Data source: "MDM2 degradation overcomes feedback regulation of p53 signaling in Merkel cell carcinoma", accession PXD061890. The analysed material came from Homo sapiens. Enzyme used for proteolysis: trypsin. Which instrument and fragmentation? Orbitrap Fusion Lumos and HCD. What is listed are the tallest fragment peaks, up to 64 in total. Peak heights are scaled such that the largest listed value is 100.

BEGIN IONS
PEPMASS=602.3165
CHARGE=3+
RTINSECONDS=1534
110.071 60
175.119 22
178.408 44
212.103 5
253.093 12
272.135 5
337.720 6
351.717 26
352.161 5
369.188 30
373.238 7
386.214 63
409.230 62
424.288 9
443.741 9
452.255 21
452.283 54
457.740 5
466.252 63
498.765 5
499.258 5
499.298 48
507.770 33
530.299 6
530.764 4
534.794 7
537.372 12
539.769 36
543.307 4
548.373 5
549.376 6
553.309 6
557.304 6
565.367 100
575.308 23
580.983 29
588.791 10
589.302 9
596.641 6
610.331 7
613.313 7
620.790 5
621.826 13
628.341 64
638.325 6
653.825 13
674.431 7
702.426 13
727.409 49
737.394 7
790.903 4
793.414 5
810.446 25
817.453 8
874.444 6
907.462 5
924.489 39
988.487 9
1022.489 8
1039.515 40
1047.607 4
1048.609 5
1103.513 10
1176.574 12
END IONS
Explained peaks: y1 175.119, y3 386.214, y4 499.298, y5 628.341, y6 727.409, y7 874.444, y8 988.487, y9 1103.513, y10^2 620.790, b1 452.283, b2 565.367, b3 702.426, b3^2 351.717, b4 817.453, b4^2 409.230, b5^2 466.252, b6^2 539.769, b7^2 589.302, b8^2 653.825, y2-17 272.135, y3-17 369.188, y5-18 610.331, y7-64 810.446, y8-64 924.489, y9-64 1039.515, y10-64 1176.574, y10-64^2 588.791, b5-17^2 457.740, b6-18^2 530.764, a1 424.288, a2 537.372, a3 674.431, p-64^3 580.983, p-17^3 596.641, int. PN 212.103, int. HD 253.093, imm(H) 110.071
First choice: (tmtpro)-FLHDNM(ox)VEIPNR
Probability: 0.99
Modifications: a TMTpro tag on the N-terminus and oxidation on M6
Calculated mass: 1803.9262 Da
Intensity explained: 79%
Cleavages seen: 10 of 11
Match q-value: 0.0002
From protein: DNA ligase 3 (LIG3, P49916)
Protein positions: 616-627
Stretches of unproven order: P10-N11